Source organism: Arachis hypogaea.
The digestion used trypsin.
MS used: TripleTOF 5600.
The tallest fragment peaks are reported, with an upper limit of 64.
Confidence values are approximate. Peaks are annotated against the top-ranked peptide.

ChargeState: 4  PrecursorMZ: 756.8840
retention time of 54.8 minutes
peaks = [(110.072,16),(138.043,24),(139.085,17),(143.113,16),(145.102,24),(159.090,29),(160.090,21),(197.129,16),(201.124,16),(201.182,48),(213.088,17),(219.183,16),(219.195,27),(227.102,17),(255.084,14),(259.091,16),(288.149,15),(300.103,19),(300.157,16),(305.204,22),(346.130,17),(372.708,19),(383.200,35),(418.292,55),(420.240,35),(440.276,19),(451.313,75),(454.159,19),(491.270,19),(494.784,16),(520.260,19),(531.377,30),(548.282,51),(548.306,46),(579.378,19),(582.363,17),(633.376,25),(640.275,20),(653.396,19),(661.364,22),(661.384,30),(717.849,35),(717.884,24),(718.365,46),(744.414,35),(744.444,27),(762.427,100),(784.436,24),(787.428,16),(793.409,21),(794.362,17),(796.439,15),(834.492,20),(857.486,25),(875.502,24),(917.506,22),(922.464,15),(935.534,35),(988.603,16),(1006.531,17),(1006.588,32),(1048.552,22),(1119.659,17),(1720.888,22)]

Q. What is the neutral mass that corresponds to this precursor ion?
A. By the relation M = (m/z − 1.00728) × 4, M is 3023.507 Da.

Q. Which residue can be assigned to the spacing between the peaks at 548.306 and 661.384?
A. The difference is 113.078, which corresponds to leucine or isoleucine (L/I), residue mass 113.084.

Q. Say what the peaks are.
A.
- y1, 451.313
- y2, 582.363
- y3, 653.396
- y4, 784.436
- b1, 420.240
- b2, 491.270
- b3, 548.306
- b4, 661.384
- b5, 762.427
- b6, 875.502
- b7, 988.603
- b5-18, 744.414
- LGE internal, 300.157
- imm H, 110.072

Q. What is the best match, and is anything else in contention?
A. (itraq8)-DAGITILGEMGLDPGIDHMMAMK(itraq8) (0.99)

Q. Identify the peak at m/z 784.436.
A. m/z 784.436 is due to y4, that is, the last 4 residues (MAMK), charge 1+.

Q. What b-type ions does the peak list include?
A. b1, b2, b3, b4, b5, b6 and b7.